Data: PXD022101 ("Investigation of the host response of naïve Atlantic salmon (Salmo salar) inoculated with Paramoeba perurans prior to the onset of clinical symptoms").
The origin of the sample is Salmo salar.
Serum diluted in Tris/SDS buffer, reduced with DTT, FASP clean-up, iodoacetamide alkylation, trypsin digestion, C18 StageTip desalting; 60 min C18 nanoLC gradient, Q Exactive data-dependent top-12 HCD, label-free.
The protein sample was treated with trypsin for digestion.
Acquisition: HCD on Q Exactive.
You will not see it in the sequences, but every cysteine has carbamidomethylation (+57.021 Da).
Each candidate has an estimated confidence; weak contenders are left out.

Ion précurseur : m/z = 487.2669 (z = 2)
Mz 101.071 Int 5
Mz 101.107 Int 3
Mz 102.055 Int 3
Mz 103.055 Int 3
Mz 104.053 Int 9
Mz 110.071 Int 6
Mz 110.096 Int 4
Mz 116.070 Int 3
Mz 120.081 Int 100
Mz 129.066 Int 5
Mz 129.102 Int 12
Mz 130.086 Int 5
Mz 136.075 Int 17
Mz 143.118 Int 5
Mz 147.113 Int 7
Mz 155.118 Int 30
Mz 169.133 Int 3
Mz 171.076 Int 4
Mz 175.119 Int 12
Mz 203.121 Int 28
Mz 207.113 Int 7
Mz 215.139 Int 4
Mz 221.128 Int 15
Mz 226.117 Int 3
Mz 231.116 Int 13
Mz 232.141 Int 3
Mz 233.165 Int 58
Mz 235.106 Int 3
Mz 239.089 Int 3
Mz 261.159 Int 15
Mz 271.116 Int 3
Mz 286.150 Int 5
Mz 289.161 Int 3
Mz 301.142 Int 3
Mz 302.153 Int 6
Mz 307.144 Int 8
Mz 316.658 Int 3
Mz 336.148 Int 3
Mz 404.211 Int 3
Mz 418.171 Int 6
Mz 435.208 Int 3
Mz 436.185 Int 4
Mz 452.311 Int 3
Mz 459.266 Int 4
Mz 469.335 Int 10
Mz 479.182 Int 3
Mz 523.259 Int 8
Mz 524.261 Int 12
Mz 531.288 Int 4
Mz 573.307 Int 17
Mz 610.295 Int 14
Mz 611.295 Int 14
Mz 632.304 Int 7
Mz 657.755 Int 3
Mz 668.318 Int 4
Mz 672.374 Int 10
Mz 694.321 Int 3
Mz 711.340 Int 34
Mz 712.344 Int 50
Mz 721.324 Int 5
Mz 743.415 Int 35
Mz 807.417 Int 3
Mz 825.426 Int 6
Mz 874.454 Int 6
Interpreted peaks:
175.119 → y1 +R
232.141 → y2 +G
459.266 → y4 +NI
573.307 → y5 +N
672.374 → y6 +V
743.415 → y7 +A
874.454 → y8 +M
231.116 → b2 +VM
302.153 → b3 +A
611.295 → b6-H2O
203.121 → a2
104.053 → immonium M
First choice: VMAVNNIGR (prob. 99%)
Mods: none | Chemical formula: C40H72N14O12S | Precursor error: +1.8 ppm | Matched intensity: 22% | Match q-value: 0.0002